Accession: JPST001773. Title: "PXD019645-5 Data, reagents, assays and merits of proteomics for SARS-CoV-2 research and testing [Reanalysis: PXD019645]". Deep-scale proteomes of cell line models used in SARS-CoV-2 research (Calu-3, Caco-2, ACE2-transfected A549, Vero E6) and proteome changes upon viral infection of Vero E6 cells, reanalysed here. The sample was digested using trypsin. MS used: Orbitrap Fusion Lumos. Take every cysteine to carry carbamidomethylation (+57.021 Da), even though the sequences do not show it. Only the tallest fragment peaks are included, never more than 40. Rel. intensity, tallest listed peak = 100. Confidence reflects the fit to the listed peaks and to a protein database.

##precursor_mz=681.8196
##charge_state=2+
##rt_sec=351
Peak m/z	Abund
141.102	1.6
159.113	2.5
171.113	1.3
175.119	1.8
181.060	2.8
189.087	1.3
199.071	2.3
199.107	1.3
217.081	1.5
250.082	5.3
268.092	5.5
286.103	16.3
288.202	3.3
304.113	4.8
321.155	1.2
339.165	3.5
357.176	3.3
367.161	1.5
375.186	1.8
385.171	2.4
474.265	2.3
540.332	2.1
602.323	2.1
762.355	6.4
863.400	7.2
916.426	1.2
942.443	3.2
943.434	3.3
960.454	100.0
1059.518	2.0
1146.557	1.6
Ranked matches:
  ESSVPTCQGELR (firm, 99%)
Mods: only the fixed ones | Elemental formula: C54H91N17O22S | Calculated mass: 1361.6245 Da | Precursor mass error: +0.1 ppm | Matched intensity: 84% | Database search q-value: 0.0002 | Observed mass: 1361.625 Da | Order taken from the database: E1-S2, G9-E10
What each peak is: 175.119 y1+, 288.202 y2+, 474.265 y4+, 602.323 y5+, 762.355 y6+, 863.400 y7+, 960.454 y8+, 1059.518 y9+, 1146.557 y10+, 217.081 b2+, 304.113 b3+, 942.443 y8-H2O+, 943.434 y8-NH3+, 199.071 b2-H2O+, 286.103 b3-H2O+, 385.171 b4-H2O+, 189.087 a2+, 171.113 internal PT-CO, 199.107 internal PT